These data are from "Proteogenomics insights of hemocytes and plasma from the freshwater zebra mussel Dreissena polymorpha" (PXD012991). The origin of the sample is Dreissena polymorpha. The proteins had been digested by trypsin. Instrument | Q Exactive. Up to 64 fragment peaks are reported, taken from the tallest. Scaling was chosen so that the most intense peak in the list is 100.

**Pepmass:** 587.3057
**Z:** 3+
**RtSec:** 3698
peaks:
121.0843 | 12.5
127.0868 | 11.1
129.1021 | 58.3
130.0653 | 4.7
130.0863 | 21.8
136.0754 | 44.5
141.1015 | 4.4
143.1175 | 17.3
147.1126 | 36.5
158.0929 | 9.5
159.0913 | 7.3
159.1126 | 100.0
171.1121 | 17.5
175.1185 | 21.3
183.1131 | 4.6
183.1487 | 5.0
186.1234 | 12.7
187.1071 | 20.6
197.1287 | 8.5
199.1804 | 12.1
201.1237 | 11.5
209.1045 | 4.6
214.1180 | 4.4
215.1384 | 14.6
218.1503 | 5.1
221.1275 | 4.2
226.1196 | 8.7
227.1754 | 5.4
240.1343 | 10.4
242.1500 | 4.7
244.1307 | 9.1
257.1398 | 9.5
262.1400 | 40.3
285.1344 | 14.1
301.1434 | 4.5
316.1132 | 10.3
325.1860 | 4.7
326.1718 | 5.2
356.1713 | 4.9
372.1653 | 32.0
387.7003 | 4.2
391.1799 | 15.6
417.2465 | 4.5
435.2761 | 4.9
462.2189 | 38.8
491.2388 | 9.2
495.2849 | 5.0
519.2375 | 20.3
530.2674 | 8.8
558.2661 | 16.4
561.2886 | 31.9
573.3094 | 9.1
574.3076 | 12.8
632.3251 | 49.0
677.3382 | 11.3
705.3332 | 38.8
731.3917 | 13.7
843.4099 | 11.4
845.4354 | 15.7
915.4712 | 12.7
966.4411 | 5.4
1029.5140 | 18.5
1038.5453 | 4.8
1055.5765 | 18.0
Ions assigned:
* 147.1126 = y1
* 262.1400 = y2
* 391.1799 = y3
* 462.2189 = y4
* 561.2886 = y5
* 632.3251 = y6
* 731.3917 = y7
* 845.4354 = y8
* 1055.5765 = y10
* 187.1071 = b2
* 558.2661 = b5
* 705.3332 = b6
* 915.4712 = b8
* 1029.5140 = b9
* 129.1021 = y1-H2O
* 130.0863 = y1-NH3
* 244.1307 = y2-H2O
* 1038.5453 = y10-NH3
* 159.1126 = a2
* 530.2674 = a5
* 677.3382 = a6
* 143.1175 = int VA-CO
* 171.1121 = int VA
* 186.1234 = int NV-CO
* 209.1045 = int AH
* 214.1180 = int NV
* 242.1500 = int AVA
* 257.1398 = int HF-CO
* 285.1344 = int HF
* 316.1132 = int AED
* 325.1860 = int PIN
* 356.1713 = int AHF
* 372.1653 = int YAH
* 519.2375 = int YAHF
* 136.0754 = imm Y
Rank 1: SVYAHFPINVAVAEDK - 0.99
Precursor error: +0.7 ppm
Bond coverage: 11 of 15